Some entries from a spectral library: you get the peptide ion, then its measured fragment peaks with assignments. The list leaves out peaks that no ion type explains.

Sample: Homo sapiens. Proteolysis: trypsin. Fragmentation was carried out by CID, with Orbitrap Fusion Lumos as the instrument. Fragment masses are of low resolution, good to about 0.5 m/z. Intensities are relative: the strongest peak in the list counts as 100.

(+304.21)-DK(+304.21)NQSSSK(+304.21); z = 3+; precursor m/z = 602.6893
420.37 55 b1
426.79 18 b2(2+)
451.34 14 y1
483.82 34 b3(2+)
538.39 29 y2
547.89 50 b4(2+)
591.30 58 b5(2+)
596.81 100 p-H2O(3+)
625.42 28 y3
634.95 15 b6(2+)
693.92 89 y7(2+)
712.37 18 y4
822.50 14 y5-H2O
840.50 16 y5
Posterior probability: 99%